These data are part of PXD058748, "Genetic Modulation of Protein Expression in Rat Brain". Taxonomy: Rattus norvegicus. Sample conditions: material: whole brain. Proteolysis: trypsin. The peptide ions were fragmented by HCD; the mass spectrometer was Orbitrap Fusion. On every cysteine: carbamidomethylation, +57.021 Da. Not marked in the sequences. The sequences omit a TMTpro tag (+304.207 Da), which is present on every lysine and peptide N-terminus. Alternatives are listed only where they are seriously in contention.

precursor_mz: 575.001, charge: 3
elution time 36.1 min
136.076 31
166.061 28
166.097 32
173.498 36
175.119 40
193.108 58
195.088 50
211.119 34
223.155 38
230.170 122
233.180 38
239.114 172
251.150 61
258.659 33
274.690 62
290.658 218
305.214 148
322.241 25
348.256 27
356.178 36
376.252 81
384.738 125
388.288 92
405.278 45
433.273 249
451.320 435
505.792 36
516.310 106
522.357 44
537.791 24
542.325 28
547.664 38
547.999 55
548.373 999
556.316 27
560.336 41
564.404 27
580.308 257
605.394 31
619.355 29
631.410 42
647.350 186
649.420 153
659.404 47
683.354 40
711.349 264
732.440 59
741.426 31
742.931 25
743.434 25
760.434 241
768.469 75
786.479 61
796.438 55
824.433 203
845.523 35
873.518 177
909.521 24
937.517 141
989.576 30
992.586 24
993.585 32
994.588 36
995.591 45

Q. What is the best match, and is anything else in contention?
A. QM(ox)MLIHTPK
Confidence in the match: near certain, 98%

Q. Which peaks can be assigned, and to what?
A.
y2 548.373
y1 451.320
b3 711.349
b2 580.308
b1 433.273
b4-CH4SO 760.434
b4 824.433
b3-CH4SO 647.350
b5-CH4SO 873.518
int. HT 239.114
y3 649.420
intact tag 305.214
b5 937.517
y4-H2O++ 384.738
b2-CH4SO 516.310
y4-H2O 768.469
y2++ 274.690
y4 786.479
int. IH 251.150
a4 796.438
a1 405.278
y3-H2O 631.410
a3 683.354
int. IH-CO 223.155
int. HT-CO 211.119
a5 909.521
b6++ 537.791

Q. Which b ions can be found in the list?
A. b1, b2, b3, b4, b5 and b6.

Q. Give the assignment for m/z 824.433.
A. mz=824.433; ion=b4; description=the first 4 residues (QMML), charge 1+